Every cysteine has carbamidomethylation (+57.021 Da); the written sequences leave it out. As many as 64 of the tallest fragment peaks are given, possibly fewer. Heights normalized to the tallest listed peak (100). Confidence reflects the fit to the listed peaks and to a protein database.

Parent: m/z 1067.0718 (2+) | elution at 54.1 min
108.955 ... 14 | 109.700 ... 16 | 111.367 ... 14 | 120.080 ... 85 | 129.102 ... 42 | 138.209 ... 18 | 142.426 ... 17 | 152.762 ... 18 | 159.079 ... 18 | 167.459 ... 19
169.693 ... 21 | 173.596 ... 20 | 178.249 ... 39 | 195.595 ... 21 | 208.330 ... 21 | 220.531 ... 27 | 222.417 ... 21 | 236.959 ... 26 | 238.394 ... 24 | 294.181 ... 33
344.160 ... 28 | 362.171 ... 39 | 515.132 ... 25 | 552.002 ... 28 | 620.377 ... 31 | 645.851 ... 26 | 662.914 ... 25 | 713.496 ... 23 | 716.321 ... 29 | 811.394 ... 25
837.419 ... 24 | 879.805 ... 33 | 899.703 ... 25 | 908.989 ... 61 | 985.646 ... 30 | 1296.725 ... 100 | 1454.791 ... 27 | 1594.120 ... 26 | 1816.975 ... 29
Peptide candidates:
- GLFPYTSAPHTDILVNLFK: 0.60
Assigned peaks:
108.955 ... 14 = n/a | 109.700 ... 16 = n/a | 111.367 ... 14 = n/a | 120.080 ... 85 = Imm-F | 129.102 ... 42 = y1-H2O | 138.209 ... 18 = n/a | 142.426 ... 17 = n/a | 152.762 ... 18 = n/a | 159.079 ... 18 = n/a | 167.459 ... 19 = n/a
169.693 ... 21 = n/a | 173.596 ... 20 = n/a | 178.249 ... 39 = n/a | 195.595 ... 21 = n/a | 208.330 ... 21 = n/a | 220.531 ... 27 = n/a | 222.417 ... 21 = n/a | 236.959 ... 26 = n/a | 238.394 ... 24 = n/a | 294.181 ... 33 = y2
344.160 ... 28 = internal PYT-H2O | 362.171 ... 39 = internal PYT | 515.132 ... 25 = n/a | 552.002 ... 28 = n/a | 620.377 ... 31 = y5 | 645.851 ... 26 = n/a | 662.914 ... 25 = n/a | 713.496 ... 23 = n/a | 716.321 ... 29 = n/a | 811.394 ... 25 = n/a
837.419 ... 24 = b8 | 879.805 ... 33 = n/a | 899.703 ... 25 = n/a | 908.989 ... 61 = n/a | 985.646 ... 30 = n/a | 1296.725 ... 100 = y11 | 1454.791 ... 27 = y13 | 1594.120 ... 26 = n/a | 1816.975 ... 29 = n/a

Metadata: Sample: Prevotella intermedia ATCC 25611 = DSM 20706. Experimental condition: strain: ATCC 25611. Proteolytic enzyme: trypsin. Mass spectrometer used: Orbitrap Fusion Lumos.